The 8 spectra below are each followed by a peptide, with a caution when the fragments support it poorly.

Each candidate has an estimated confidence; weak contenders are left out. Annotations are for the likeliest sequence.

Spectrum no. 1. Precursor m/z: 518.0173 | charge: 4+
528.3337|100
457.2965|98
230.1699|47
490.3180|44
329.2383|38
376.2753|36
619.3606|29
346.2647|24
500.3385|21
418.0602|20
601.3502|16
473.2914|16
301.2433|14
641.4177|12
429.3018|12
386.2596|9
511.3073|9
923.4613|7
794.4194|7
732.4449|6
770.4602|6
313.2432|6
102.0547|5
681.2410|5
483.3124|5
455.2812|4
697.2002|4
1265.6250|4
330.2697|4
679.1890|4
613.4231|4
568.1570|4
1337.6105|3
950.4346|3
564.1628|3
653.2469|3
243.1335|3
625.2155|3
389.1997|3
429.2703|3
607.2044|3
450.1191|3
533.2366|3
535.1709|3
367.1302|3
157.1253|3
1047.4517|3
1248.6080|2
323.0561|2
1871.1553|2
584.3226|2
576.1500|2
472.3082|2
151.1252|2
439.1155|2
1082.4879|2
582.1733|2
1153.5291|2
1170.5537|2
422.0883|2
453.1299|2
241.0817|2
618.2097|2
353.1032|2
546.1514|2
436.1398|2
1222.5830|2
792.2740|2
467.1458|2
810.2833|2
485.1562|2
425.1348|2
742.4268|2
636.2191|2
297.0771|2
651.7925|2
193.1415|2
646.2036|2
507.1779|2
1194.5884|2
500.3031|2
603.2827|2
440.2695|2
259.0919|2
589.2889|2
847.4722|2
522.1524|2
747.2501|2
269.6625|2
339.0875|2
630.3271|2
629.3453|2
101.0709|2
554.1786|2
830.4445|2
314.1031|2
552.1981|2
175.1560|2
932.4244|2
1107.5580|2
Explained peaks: 376.2753 [y1], 490.3180 [y2], 619.3606 [y3], 732.4449 [y4], 847.4722 [y5], 329.2383 [b1], 457.2965 [b2], 528.3337 [b3], 641.4177 [b4], 794.4194 [b5], 923.4613 [b6], 1222.5830 [b9], 1337.6105 [b10], 472.3082 [y2-H2O], 473.2914 [y2-NH3], 601.3502 [y3-H2O], 830.4445 [y5-NH3], 440.2695 [b2-NH3], 511.3073 [b3-NH3], 301.2433 [a1], 429.3018 [a2], 500.3385 [a3], 613.4231 [a4], 1194.5884 [a9], 243.1335 [internal LE], 101.0709 [Imm-Q], 102.0547 [Imm-E], 230.1699 [intact tag]
Possible identities:
  (tmt)-VQALEEANNDLENK(tmt) with an aluminium ion in place of three protons (+23.958 Da) (unlocalised)	probable

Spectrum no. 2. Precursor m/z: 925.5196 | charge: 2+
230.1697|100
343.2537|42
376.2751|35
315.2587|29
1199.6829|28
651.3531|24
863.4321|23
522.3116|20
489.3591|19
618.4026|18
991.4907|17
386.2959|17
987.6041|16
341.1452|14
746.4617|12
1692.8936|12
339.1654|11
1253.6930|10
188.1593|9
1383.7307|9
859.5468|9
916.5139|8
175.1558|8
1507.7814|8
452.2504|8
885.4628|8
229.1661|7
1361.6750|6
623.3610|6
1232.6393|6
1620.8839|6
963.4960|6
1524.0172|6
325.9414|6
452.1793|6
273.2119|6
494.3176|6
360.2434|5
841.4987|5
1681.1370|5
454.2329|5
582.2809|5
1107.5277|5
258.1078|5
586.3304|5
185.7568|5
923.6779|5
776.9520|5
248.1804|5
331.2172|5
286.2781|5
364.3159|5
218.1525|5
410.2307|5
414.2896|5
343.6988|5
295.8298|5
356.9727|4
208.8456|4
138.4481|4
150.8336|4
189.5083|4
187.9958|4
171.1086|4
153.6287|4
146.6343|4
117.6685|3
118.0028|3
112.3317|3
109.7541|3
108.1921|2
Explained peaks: -
Possible identities: no confident match

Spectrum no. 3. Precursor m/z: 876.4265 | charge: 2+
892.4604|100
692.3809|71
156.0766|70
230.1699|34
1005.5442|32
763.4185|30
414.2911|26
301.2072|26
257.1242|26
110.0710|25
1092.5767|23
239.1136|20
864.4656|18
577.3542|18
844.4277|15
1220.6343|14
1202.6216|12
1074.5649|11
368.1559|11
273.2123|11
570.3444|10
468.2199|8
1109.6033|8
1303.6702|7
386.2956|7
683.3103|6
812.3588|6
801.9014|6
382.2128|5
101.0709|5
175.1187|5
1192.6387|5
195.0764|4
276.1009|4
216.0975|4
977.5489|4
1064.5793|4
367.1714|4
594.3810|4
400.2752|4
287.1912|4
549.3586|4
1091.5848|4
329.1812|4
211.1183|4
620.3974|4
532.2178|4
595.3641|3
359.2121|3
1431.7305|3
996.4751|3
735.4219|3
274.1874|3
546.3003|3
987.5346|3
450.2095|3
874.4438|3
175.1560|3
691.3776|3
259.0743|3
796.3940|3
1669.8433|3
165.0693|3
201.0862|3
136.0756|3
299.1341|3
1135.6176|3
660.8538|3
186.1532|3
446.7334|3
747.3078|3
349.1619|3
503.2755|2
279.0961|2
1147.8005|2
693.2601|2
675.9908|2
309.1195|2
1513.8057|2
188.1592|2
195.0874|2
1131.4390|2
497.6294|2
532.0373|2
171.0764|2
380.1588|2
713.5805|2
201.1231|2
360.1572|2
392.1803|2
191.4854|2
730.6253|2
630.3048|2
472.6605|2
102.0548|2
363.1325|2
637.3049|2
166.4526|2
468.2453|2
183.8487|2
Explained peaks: 156.0766 [y1], 257.1242 [y2], 532.2178 [y4], 747.3078 [y6], 301.2072 [b1], 414.2911 [b2], 577.3542 [b3], 692.3809 [b4], 763.4185 [b5], 892.4604 [b6], 1005.5442 [b7], 1092.5767 [b8], 1220.6343 [b9], 239.1136 [y2-H2O], 367.1714 [y3-H2O], 368.1559 [y3-NH3], 468.2199 [y4-CH4SO], 683.3103 [y6-CH4SO], 796.3940 [y7-CH4SO], 996.4751 [y9-CH4SO], 874.4438 [b6-H2O], 987.5346 [b7-H2O], 1074.5649 [b8-H2O], 1202.6216 [b9-H2O], 1303.6702 [b10-CH4SO], 1431.7305 [b11-CH4SO], 273.2123 [a1], 386.2956 [a2], 549.3586 [a3], 735.4219 [a5], 864.4656 [a6], 977.5489 [a7], 1064.5793 [a8], 1192.6387 [a9], 844.4277 [p-CH4SO²⁺], 201.0862 [internal AE], 201.1231 [internal LS], 216.0975 [internal SQ], 276.1009 [internal QM(ox)], 279.0961 [internal YD], 329.1812 [internal LSQ], 363.1325 [internal SQM(ox)], 392.1803 [internal LYD], 101.0709 [Imm-Q], 102.0548 [Imm-E], 110.0710 [Imm-H], 136.0756 [Imm-Y], 230.1699 [intact tag]
Possible identities:
  (tmt)-ALYDAELSQM(ox)QTH	secure
PTMs: a TMT 6/10/11-plex tag on the N-terminus and oxidation on M10
Formula: C72[13C]4H119N18[15N]O26S
Intensity explained: 81%

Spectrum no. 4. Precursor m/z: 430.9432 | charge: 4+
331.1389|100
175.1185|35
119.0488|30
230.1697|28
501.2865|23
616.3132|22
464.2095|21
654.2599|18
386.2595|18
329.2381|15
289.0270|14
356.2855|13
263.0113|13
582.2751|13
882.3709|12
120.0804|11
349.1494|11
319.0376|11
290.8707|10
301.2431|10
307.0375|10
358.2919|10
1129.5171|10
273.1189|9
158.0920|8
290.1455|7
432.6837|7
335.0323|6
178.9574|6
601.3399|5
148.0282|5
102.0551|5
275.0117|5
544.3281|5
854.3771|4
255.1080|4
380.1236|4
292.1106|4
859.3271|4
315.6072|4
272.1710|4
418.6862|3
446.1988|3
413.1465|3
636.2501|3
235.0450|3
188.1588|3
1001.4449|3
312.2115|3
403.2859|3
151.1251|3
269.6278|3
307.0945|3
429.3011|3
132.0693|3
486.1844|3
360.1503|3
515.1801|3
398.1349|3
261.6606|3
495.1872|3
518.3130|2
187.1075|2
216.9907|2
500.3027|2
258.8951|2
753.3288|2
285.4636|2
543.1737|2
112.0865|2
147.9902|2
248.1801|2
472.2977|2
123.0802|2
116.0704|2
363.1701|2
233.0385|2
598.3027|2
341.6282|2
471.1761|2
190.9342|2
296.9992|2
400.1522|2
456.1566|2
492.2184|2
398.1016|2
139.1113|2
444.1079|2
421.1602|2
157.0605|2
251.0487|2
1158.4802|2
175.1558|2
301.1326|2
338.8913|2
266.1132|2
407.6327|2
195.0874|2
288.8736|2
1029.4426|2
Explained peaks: 175.1185 [y1], 290.1455 [y2], 464.2095 [y4], 329.2381 [b1], 386.2595 [b2], 501.2865 [b3], 654.2599 [b4], 753.3288 [b5], 882.3709 [b6], 1029.4426 [b7], 1158.4802 [b8], 158.0920 [y1-NH3], 273.1189 [y2-NH3], 360.1503 [y3-NH3], 446.1988 [y4-H2O], 636.2501 [b4-H2O], 301.2431 [a1], 854.3771 [a6], 1001.4449 [a7], 102.0551 [Imm-E], 112.0865 [Imm-R-NH3], 120.0804 [Imm-F], 230.1697 [intact tag]
Possible identities:
  (tmt)-VGDDVEFEVSSDR + a calcium ion in place of two protons (+37.947 Da) (site open)	probable

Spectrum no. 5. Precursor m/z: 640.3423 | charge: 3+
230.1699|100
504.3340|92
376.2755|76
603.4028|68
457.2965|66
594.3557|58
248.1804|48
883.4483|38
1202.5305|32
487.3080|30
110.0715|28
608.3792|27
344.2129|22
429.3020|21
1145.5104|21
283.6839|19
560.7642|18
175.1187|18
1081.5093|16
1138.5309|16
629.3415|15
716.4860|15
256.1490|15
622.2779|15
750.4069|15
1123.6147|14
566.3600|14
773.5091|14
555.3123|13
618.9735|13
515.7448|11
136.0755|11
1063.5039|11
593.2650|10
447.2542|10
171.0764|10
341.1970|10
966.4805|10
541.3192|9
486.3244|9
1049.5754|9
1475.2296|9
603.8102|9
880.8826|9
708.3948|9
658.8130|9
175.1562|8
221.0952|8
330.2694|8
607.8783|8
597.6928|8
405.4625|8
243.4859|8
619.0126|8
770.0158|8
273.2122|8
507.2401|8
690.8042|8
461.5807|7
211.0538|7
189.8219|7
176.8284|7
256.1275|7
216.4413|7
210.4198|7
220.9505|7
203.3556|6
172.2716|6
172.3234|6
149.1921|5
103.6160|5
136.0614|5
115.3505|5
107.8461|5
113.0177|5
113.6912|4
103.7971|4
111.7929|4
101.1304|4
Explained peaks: 376.2755 [y1], 504.3340 [y2], 603.4028 [y3], 716.4860 [y4], 773.5091 [y5], 344.2129 [b1], 457.2965 [b2], 594.3557 [b3], 341.1970 [b4²⁺], 883.4483 [b6], 515.7448 [b7²⁺], 1145.5104 [b8], 1202.5305 [b9], 486.3244 [y2-H2O], 487.3080 [y2-NH3], 750.4069 [b5-H2O], 966.4805 [b7-CH4SO], 1081.5093 [b8-CH4SO], 1138.5309 [b9-CH4SO], 429.3020 [a2], 566.3600 [a3], 110.0715 [Imm-H], 230.1699 [intact tag]
Possible identities:
  (tmt)-NLHSSDM(ox)N(deam)GLVQK(tmt) as its M+1 isotope	probable
PTMs: a TMT 6/10/11-plex tag on the N-terminus, oxidation on M7, deamidation on N8 and a TMT 6/10/11-plex tag on K13
Formula: C75[13C]8H138N20[15N]2O27S
Intensity explained: 59%

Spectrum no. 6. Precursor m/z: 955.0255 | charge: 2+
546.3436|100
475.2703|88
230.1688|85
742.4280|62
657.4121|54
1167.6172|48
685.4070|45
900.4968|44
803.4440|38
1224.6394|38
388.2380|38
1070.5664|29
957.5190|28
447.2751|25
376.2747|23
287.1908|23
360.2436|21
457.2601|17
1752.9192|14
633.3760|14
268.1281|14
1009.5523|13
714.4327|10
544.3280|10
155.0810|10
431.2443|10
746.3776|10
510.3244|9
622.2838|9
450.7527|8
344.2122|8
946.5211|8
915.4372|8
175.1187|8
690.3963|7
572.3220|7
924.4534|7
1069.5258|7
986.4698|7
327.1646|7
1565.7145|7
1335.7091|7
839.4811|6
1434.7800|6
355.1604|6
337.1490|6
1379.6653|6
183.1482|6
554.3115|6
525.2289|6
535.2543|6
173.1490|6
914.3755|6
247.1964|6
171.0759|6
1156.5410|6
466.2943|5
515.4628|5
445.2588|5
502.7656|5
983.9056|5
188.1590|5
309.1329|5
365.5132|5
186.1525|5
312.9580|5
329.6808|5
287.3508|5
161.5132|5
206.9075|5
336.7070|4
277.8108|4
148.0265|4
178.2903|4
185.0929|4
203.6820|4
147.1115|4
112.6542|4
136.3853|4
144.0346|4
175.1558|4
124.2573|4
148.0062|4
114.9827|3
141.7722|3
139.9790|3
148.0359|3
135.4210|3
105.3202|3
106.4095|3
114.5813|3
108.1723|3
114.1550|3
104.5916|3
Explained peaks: 376.2747 [y1], 546.3436 [y3], 633.3760 [y4], 690.3963 [y5], 803.4440 [y6], 900.4968 [y7], 957.5190 [y8], 1070.5664 [y9], 1167.6172 [y10], 1224.6394 [y11], 1434.7800 [y13], 287.1908 [b1], 388.2380 [b2], 475.2703 [b3], 572.3220 [b4], 685.4070 [b5], 742.4280 [b6], 839.4811 [b7], 1009.5523 [b9], 457.2601 [b3-H2O], 554.3115 [b4-H2O], 360.2436 [a2], 447.2751 [a3], 544.3280 [a4], 657.4121 [a5], 714.4327 [a6], 155.0810 [internal GP], 171.0759 [internal P(ox)G], 185.0929 [internal SP], 268.1281 [internal GPP(ox)], 355.1604 [internal PP(ox)GS], 525.2289 [internal P(ox)GPP(ox)GS], 230.1688 [intact tag]
Possible identities:
  (tmt)-GTSPIGPP(ox)GPP(ox)GSP(ox)GK(tmt)	favoured

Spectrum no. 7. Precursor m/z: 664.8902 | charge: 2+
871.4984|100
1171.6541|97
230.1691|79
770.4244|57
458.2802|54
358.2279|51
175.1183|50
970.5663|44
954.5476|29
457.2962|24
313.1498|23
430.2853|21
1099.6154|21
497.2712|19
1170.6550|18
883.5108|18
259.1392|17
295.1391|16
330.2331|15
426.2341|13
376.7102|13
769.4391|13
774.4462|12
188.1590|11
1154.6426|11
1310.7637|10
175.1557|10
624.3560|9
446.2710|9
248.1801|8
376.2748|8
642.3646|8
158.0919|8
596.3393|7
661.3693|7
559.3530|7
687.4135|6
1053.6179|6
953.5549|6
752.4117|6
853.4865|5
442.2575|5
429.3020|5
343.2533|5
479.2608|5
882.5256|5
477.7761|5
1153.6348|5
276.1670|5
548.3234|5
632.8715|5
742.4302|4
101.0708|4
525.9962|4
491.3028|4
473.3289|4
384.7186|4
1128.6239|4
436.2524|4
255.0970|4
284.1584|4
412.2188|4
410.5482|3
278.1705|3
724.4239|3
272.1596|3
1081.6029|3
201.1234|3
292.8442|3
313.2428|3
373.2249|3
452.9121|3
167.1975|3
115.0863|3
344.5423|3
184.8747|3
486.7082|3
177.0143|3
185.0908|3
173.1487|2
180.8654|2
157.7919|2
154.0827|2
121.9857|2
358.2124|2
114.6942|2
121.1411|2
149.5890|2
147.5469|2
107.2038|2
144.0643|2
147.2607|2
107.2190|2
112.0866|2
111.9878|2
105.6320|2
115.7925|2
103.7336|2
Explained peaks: 175.1183 [y1], 276.1670 [y2], 446.2710 [y4], 559.3530 [y5], 687.4135 [y6], 774.4462 [y7], 871.4984 [y8], 436.2524 [y8²⁺], 970.5663 [y9], 458.2802 [b2], 642.3646 [b4], 770.4244 [b5], 883.5108 [b6], 954.5476 [b7], 1053.6179 [b8], 158.0919 [y1-NH3], 259.1392 [y2-NH3], 853.4865 [y8-H2O], 624.3560 [b4-H2O], 752.4117 [b5-H2O], 430.2853 [a2], 742.4302 [a5], 185.0908 [internal PS], 201.1234 [internal VT], 272.1596 [internal AVT], 284.1584 [internal VPS], 295.1391 [internal PSQ-H2O], 313.1498 [internal PSQ], 412.2188 [internal VPSQ], 426.2341 [internal PSQI], 497.2712 [internal PSQIA], 596.3393 [internal PSQIAV], 101.0708 [Imm-Q], 112.0866 [Imm-R-NH3], 230.1691 [intact tag]
Possible identities:
  (tmt)-Q(deam)VPSQIAVTR	probable
PTMs: a TMT 6/10/11-plex tag on the N-terminus and deamidation on Q1
Formula: C55[13C]4H102N15[15N]O18
Intensity explained: 58%

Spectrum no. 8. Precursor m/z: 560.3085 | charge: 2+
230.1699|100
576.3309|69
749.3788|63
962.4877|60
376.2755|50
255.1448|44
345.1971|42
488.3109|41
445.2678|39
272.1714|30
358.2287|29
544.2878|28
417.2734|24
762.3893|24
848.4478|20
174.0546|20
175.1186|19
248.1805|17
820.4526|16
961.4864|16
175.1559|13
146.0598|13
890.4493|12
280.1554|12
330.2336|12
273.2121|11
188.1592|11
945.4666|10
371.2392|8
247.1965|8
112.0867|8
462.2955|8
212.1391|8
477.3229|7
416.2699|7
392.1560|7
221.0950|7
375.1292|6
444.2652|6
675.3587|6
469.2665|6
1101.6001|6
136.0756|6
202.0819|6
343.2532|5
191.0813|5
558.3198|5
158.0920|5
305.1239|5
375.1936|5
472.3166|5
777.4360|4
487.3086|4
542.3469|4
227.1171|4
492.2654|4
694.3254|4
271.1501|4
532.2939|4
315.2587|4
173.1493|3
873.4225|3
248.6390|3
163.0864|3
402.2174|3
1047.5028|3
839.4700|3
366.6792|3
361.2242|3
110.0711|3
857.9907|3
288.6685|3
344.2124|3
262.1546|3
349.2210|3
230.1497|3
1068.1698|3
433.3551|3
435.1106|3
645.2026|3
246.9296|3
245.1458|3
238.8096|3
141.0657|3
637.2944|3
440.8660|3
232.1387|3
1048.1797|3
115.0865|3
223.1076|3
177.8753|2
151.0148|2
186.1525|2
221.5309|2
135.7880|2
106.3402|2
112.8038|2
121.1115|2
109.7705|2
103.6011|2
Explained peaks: 175.1186 [y1], 272.1714 [y2], 371.2392 [y3], 675.3587 [y5], 762.3893 [y6], 358.2287 [b1], 749.3788 [b4], 848.4478 [b5], 158.0920 [y1-NH3], 255.1448 [y2-NH3], 544.2878 [y4-NH3], 330.2336 [a1], 820.4526 [a5], 392.1560 [internal SNW(kyn)], 112.0867 [Imm-R-NH3], 230.1699 [intact tag]
Possible identities:
  (tmt)-QSNW(kyn)VPR	probable
PTMs: a TMT 6/10/11-plex tag on the N-terminus and oxidation to kynurenine on W4
Formula: C46[13C]4H79N14[15N]O14
Intensity explained: 37%

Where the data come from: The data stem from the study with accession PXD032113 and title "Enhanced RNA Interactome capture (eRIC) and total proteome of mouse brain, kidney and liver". Organism(s): Mus musculus. Ex vivo enhanced RNA interactome capture (eRIC) was used to define the RNA-bound proteomes of mouse brain, kidney and liver, comparing UV-crosslinked organ cryosections with non-crosslinked controls and with the total proteome input. Digestion enzyme: trypsin. Source instrument: Orbitrap Fusion Lumos.